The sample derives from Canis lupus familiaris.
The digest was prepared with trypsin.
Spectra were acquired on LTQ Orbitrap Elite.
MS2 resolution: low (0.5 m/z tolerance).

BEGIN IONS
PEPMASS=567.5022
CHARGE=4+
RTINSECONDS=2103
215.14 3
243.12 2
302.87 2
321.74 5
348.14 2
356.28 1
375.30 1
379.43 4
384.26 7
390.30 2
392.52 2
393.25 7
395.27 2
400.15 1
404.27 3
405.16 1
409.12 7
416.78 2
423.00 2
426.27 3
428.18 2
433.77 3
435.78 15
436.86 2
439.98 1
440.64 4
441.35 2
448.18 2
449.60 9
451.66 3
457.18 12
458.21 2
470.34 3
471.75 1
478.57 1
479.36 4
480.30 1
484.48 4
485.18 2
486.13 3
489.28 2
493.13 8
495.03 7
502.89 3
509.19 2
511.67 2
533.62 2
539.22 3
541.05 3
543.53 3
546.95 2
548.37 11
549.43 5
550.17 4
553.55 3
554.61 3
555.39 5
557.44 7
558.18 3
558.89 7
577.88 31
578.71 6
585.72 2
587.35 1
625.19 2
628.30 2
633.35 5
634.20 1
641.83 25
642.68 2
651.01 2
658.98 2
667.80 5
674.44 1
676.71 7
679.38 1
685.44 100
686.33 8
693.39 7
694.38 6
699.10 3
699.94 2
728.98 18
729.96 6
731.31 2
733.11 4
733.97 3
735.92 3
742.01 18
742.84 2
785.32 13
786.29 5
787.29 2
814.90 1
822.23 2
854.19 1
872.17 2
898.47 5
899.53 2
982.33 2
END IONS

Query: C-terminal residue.
R = arginine.

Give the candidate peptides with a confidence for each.
ATGHSGGGC[Carbamidomethyl]ISQGQSYDTDRGR
ID confidence: high, 99%

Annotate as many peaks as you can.
y12++ = 685.44, y10++ = 577.88, y11++ = 641.83, y13++ = 742.01, b9 = 785.32, y12+++ = 457.18, b12-H2O++ or y14+++ = 548.37, b10++ = 449.60, b11++ or b6-H2O = 493.13, b9 iso1 = 786.29

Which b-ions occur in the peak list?
b9 and b10.

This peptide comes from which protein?
protein-ribulosamine 3-kinase (FN3KRP, A0A8C0Q634), residues 16 to 37.

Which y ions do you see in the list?
y10, y11, y12 and y13.